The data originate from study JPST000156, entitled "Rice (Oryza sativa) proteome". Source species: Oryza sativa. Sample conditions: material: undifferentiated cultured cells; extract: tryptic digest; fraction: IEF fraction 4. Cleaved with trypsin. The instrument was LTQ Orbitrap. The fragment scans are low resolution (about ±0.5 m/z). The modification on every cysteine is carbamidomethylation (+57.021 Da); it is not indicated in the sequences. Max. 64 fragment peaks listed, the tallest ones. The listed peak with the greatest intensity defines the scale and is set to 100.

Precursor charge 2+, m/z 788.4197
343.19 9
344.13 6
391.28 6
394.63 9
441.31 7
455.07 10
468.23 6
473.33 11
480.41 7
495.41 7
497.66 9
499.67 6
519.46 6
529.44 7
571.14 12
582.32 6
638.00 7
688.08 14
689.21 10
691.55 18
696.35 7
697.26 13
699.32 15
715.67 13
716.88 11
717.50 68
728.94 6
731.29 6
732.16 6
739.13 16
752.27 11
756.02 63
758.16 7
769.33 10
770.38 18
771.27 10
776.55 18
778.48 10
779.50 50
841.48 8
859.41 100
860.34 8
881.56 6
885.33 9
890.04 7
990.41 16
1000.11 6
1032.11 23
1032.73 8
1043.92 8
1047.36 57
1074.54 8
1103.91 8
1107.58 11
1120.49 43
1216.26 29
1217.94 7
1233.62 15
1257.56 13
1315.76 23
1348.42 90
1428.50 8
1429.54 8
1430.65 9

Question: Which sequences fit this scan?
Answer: VKDGEGMPAFALVNK
Confidence: very strong, 99%

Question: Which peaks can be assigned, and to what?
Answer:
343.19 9 b3
344.13 6 ?
391.28 6 ?
394.63 9 ?
441.31 7 ?
455.07 10 y4-H2O
468.23 6 ?
473.33 11 y4
480.41 7 ?
495.41 7 ?
497.66 9 ?
499.67 6 ?
519.46 6 ?
529.44 7 ?
571.14 12 ?
582.32 6 ?
638.00 7 ?
688.08 14 ?
689.21 10 ?
691.55 18 ?
696.35 7 ?
697.26 13 ?
699.32 15 b7-H2O
715.67 13 ?
716.88 11 ?
717.50 68 ?
728.94 6 ?
731.29 6 ?
732.16 6 ?
739.13 16 y14++
752.27 11 ?
756.02 63 ?
758.16 7 ?
769.33 10 ?
770.38 18 ?
771.27 10 ?
776.55 18 ?
778.48 10 ?
779.50 50 parent-H2O++
841.48 8 ?
859.41 100 y8
860.34 8 y8 isotope
881.56 6 ?
885.33 9 b9
890.04 7 ?
990.41 16 y9
1000.11 6 ?
1032.11 23 b10
1032.73 8 ?
1043.92 8 ?
1047.36 57 y10
1074.54 8 ?
1103.91 8 ?
1107.58 11 ?
1120.49 43 ?
1216.26 29 ?
1217.94 7 ?
1233.62 15 y12
1257.56 13 ?
1315.76 23 b13
1348.42 90 y13
1428.50 8 ?
1429.54 8 b14
1430.65 9 b14 isotope